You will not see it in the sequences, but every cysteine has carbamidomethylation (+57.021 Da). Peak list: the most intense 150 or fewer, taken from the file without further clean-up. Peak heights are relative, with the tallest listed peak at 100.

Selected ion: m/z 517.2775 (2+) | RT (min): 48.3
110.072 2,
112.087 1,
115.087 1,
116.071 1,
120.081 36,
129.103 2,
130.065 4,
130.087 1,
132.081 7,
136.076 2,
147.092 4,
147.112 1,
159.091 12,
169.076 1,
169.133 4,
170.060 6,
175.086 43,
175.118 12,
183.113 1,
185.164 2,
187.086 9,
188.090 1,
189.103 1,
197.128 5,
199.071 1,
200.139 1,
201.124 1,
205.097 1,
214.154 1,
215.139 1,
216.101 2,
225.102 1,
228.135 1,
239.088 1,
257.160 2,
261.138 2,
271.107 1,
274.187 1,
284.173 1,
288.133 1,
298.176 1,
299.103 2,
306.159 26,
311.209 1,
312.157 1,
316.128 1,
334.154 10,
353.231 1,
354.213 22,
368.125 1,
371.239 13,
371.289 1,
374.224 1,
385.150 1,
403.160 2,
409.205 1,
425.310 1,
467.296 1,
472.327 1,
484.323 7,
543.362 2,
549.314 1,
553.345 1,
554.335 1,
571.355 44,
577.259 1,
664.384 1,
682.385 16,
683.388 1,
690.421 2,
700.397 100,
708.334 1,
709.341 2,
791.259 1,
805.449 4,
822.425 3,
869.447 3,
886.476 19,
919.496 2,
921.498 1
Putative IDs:
  FWESLPVR (0.99)
Modifications: none | Monoisotopic mass: 1032.5393 Da | Mass error: +1.1 ppm | Cleavages seen: 7 of 7 | Protein match: Carboxylic ester hydrolase (408395, A0A7M7TEU3) | Location: 559-566 | Stretches of unproven order: none
Peak labels:
immonium R-NH3	112.087
immonium F	120.081
immonium W	159.091
int. PV-CO	169.133
y(1)	175.118
int. SL-H2O	183.113
int. PV	197.128
int. SL	201.124
y(2)-NH3	257.160
y(2)	274.187
int. WE-CO	288.133
int. SLP	298.176
a(2)	306.159
int. WE	316.128
b(2)	334.154
y(3)-H2O	353.231
y(3)-NH3	354.213
y(3)	371.239
int. WES-H2O	385.150
int. WES	403.160
y(4)-NH3	467.296
y(4)	484.323
y(5)-H2O	553.345
y(5)	571.355
y(6)-H2O	682.385
y(6)-H2O isotope	683.388
y(6)	700.397
y(7)-NH3	869.447
y(7)	886.476

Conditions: The sample is from Apis mellifera. Cleavage enzyme: trypsin. Which instrument? Q Exactive.